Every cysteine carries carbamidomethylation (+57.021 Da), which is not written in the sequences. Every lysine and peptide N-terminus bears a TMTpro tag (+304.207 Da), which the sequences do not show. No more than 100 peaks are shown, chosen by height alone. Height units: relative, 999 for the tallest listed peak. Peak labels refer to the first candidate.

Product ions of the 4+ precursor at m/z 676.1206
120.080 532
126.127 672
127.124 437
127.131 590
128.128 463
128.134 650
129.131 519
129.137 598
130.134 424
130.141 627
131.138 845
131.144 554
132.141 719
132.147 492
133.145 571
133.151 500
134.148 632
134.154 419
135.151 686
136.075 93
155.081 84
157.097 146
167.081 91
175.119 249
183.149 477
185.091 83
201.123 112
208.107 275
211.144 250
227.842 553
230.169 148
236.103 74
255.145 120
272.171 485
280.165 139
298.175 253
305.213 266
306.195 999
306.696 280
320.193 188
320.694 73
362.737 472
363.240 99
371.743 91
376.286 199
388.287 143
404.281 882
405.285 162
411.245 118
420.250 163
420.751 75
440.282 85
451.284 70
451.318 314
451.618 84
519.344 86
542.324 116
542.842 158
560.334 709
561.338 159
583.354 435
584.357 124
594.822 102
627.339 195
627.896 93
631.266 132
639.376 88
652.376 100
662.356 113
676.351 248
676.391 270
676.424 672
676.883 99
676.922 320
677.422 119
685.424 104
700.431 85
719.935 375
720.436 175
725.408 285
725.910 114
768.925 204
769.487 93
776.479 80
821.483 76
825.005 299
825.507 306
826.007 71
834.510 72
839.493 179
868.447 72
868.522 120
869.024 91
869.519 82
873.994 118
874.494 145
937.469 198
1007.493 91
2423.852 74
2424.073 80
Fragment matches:
175.119  y1 +R
272.171  y2 +P
583.354  y5 +PTI
725.408  y10²⁺
768.925  y11²⁺ +S
873.994  y13²⁺ +PL
404.281  b1 +V
868.447  b5
255.145  y2-NH3
652.376  y6-H3PO4
542.842  y7-H3PO4²⁺
627.896  y9-H3PO4²⁺
719.935  y11-H3PO4²⁺
776.479  y12-H3PO4²⁺
825.005  y13-H3PO4²⁺
868.522  y14-H3PO4²⁺
560.334  b3-H3PO4
937.469  b6-H2O
376.286  a1
280.165  int. PLS-H2O
298.175  int. PLS
305.213  tag ion
126.127  reporter ion
127.124  reporter ion
127.131  reporter ion
128.128  reporter ion
128.134  reporter ion
129.131  reporter ion
129.137  reporter ion
130.134  reporter ion
130.141  reporter ion
131.138  reporter ion
131.144  reporter ion
132.141  reporter ion
132.147  reporter ion
133.145  reporter ion
133.151  reporter ion
134.148  reporter ion
134.154  reporter ion
135.151  reporter ion
405.285  b1+i
561.338  b3-H3PO4+i
584.357  y5+i
720.436  y11-H3PO4²⁺+i
725.910  y10²⁺+i
825.507  y13-H3PO4²⁺+i
826.007  y13-H3PO4²⁺+2i
869.024  y14-H3PO4²⁺+i
869.519  y14-H3PO4²⁺+2i
874.494  y13²⁺+i
First choice: VSS(ph)PLSPLSPGIKS(ph)PTIPR
ID confidence: 85%
Alternative assignments: VS(ph)SPLSPLSPGIKS(ph)PTIPR 15%
Mass error: +0.7 ppm; Source protein: CTTNBP2 N-terminal-like protein (CTTNBP2NL, Q9P2B4); Measured neutral mass: 2700.453 Da; Residues the ladder does not order: S2-L5, P7-L8, P10-S14, P15-I17

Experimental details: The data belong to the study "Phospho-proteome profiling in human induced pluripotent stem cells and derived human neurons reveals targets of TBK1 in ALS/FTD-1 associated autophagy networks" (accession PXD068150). The sample was sourced from Homo sapiens. Experimental condition: method: TMTpro 18-plex, Orbitrap HCD MS2. Proteolysis was carried out with trypsin. Fragment ions were generated by HCD.